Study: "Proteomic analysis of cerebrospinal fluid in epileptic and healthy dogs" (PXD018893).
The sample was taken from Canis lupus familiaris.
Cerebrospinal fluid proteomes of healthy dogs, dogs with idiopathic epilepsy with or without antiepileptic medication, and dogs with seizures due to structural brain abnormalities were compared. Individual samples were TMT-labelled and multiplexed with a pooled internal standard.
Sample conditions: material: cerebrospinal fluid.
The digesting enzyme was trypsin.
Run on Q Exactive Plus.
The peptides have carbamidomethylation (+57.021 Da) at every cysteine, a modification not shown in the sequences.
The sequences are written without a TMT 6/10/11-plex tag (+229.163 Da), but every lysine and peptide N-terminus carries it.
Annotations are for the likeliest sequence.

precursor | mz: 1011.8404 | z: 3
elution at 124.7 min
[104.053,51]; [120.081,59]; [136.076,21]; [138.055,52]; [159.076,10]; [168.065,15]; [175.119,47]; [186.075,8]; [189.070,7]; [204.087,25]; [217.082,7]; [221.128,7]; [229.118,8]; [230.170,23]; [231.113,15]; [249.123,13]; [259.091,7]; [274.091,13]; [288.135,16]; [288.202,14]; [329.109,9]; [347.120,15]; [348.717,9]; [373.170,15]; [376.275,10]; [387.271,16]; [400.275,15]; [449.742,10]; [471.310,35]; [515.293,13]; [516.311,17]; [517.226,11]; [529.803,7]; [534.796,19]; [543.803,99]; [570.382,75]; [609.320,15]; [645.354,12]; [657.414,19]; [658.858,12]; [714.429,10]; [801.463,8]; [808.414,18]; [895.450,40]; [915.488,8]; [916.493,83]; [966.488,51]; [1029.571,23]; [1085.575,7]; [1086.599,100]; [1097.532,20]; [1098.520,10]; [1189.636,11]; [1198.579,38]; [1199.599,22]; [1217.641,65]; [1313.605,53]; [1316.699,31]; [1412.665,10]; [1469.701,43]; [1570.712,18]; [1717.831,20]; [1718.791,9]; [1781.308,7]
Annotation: 175.119 [y1] | 288.202 [y2] | 387.271 [y3] | 516.311 [y4] | 645.354 [y5] | 808.414 [y6] | 895.450 [y7] | 966.488 [y8] | 1097.532 [y9] | 1198.579 [y10] | 1313.605 [y11] | 1412.665 [y12] | 1469.701 [y13] | 1570.712 [y14] | 1717.831 [y15] | 400.275 [b2] | 471.310 [b3] | 570.382 [b4] | 657.414 [b5] | 714.429 [b6] | 801.463 [b7] | 916.493 [b8] | 1029.571 [b9] | 1086.599 [b10] | 1217.641 [b11] | 1316.699 [b12] | 1189.636 [a11] | 159.076 [int TG] | 189.070 [int GM] | 217.082 [int DT] | 221.128 [int FT-CO] | 229.118 [int DL] | 231.113 [int MV] | 249.123 [int FT] | 259.091 [int EE] | 288.135 [int GMV] | 347.120 [int SGSD] | 373.170 [int GSDL] | 104.053 [M immonium] | 120.081 [F immonium] | 136.076 [Y immonium] | 230.170 [intact tag]
Likeliest peptide: GIAVSGSDLGMVFTGVDTMASYEEVLR
Confidence: 99%
Other possibilities: none
Formula: C129[13C]4H214N31[15N]O44S2 | Bond coverage: 25 of 26 | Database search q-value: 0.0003 | Stretches of unproven order: G1-I2